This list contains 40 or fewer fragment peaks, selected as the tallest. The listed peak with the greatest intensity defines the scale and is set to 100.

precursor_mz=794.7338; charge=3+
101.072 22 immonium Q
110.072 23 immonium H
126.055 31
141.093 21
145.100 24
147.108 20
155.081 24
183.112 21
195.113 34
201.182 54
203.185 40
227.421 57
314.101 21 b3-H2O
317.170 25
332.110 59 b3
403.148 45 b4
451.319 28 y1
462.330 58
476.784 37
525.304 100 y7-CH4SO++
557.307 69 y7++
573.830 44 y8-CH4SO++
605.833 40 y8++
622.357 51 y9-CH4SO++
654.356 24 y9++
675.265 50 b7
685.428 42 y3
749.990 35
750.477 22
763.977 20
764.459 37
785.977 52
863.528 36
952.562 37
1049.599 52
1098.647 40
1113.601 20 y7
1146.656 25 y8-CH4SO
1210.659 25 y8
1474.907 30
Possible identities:
* (ac)-SSDASQGVVTTPPPPSM(ox)PHK(itraq8): probable
Chemical formula: C95[13C]7H164N27[15N]O35S; Calculated monoisotopic mass: 2381.1840 Da; Precursor mass error: -1.8 ppm; Cleavages seen: 8 of 19; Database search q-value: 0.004; Protein: Adducin 3 (ADD3, A0A452FCB9)

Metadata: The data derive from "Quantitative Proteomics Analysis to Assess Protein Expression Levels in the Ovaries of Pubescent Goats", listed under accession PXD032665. The sample derives from Capra hircus. Recorded for this sample: strain: Anhui white goat; material: ovary; itraq mix: prepubertal and pubertal ovaries. Digestion enzyme: trypsin. Measurements were performed with Q Exactive HF as the instrument.